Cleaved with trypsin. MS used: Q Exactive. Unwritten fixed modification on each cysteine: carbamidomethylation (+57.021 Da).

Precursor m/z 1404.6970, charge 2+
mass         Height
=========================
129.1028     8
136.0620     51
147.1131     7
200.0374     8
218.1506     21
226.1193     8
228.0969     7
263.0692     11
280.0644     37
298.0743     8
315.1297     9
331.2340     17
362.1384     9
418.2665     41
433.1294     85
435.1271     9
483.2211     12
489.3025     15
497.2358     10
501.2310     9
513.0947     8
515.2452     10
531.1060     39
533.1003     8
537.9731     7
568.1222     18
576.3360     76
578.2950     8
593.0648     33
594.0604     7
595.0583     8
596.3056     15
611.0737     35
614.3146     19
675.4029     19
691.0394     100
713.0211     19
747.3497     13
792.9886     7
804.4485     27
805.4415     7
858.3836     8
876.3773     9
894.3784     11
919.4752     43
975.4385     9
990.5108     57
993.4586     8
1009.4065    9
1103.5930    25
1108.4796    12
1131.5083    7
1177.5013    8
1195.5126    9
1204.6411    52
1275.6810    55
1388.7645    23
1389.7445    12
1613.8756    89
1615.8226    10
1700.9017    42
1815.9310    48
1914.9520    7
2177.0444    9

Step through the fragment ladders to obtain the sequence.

The uncharged mass of the precursor at m/z 1404.6970 (2+) is 2807.379 Da.

We read the y series from the C-terminus, starting from water plus a proton (19.018):
y1 147.1131: +128.0953 = K
y2 218.1506: +71.0375 = A
y3 331.2340: +113.0834 = L/I
y4 418.2665: +87.0325 = S
y5 489.3025: +71.0360 = A
y6 576.3360: +87.0335 = S
y7 675.4029: +99.0669 = V
y8 804.4485: +129.0456 = E
y9 919.4752: +115.0267 = D
y10 990.5108: +71.0356 = A
y11 1103.5930: +113.0822 = L/I
y12 1204.6411: +101.0481 = T
y13 1275.6810: +71.0399 = A
y14 1388.7645: +113.0835 = L/I
y16 1613.8756: +225.1111 = a gap consistent with P + Q
y17 1700.9017: +87.0261 = S
y18 1815.9310: +115.0293 = D
y(n) 2177.0444: +361.1134 = residues left unassigned
Mass difference, last y ion to MH+: 631.34 = residues left unassigned

Starting from a proton (1.007), the b series reads from the N-terminus:
b(n) 747.3497: +746.3424 = residues left unassigned
b(n) 894.3784: +147.0287 = M(+15.99)
b(n) 993.4586: +99.0802 = V
b(n) 1108.4796: +115.0210 = D
b(n) 1195.5126: +87.0330 = S

Between the cleavages of b 747.3497 and y 2177.0444, by the precursor mass: 115.00 = D

Combined: [631.34 Da]DM[Oxidation]VDS[225.1111 Da]LATLADEVSASLAK. These steps give only the mass of each gap. I and L are not distinguished.

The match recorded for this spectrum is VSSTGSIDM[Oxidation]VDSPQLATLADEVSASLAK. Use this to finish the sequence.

Gap 631.34 -> VSSTGSI (631.318)
Gap 225.1111 -> PQ (225.111)
Calculated mass 2807.375 Da; observed 2807.379 Da.

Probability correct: 99%
Annotated peaks:
ion	m/z
y1 +K	147.1131
y2 +A	218.1506
y3 +L	331.2340
y4 +S	418.2665
y5 +A	489.3025
y6 +S	576.3360
y7 +V	675.4029
y8 +E	804.4485
y9 +D	919.4752
y10 +A	990.5108
y11 +L	1103.5930
y12 +T	1204.6411
y13 +A	1275.6810
y14 +L	1388.7645
y16 +PQ	1613.8756
y17 +S	1700.9017
y18 +D	1815.9310
y21 +DM[Oxidation]V	2177.0444
b8	747.3497
b9 +M[Oxidation]	894.3784
b10 +V	993.4586
b11 +D	1108.4796
b12 +S	1195.5126
y1-H2O	129.1028
b6-H2O	501.2310
b7-H2O	614.3146
b9-H2O	876.3773
b10-H2O	975.4385
b12-H2O	1177.5013
int. PQ	226.1193
int. DM[Oxidation]	263.0692
int. DM[Oxidation]V	362.1384